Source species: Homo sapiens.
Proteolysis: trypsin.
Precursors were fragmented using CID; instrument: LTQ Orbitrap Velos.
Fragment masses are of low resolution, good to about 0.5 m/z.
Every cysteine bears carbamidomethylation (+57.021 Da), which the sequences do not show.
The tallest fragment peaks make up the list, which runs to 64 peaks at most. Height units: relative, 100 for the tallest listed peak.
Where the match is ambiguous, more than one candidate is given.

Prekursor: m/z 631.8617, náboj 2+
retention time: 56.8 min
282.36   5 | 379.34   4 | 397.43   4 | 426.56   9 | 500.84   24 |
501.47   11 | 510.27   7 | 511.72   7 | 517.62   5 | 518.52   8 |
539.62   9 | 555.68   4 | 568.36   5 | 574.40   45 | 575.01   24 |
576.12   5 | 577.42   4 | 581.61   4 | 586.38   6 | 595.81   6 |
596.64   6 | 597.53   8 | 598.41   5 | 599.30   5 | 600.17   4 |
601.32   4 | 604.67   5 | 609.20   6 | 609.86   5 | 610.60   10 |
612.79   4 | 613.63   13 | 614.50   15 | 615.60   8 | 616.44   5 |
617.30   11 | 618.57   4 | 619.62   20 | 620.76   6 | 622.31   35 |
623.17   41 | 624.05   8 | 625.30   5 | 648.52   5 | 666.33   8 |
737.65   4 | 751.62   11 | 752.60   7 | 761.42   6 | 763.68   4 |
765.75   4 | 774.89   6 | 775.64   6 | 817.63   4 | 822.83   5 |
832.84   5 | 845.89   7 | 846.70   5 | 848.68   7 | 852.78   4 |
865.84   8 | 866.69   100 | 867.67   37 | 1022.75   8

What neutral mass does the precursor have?
The expression (m/z − 1.00728) × 2 evaluates to 1261.709 Da.

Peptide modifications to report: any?
Yep: a heavy SILAC label on K3 and a heavy SILAC label on K11.

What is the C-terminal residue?
K (lysine).

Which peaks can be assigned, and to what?
y5+ = 597.53, y8+ +PGD = 866.69, y9++ +K[Label:13C(6)] = 500.84, y10++ +F = 574.40, b3+ +DFK[Label:13C(6)] = 397.43, b6+ +PGD = 666.33, y8-H2O+ = 848.68, b3-H2O+ = 379.34, b6-H2O+ = 648.52, b7-H2O+ = 761.42, b9-NH3+ = 1022.75, y7-H2O+ or a7+ = 751.62, precursor-H2O++ = 623.17, y8+ 13C = 867.67

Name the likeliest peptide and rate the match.
DFK[Label:13C(6)]PGDLIFAK[Label:13C(6)] [98%]

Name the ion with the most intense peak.
The peak at m/z 866.69 is the ion y8+, which here means the last 8 residues (PGDLIFAK), charge 1+.

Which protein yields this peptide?
PC4 and SFRS1-interacting protein (PSIP1, O75475), residues 4 to 14.

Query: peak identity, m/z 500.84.
The ion at m/z 500.84 is y9++, corresponding to the last 9 residues (KPGDLIFAK), charge 2+.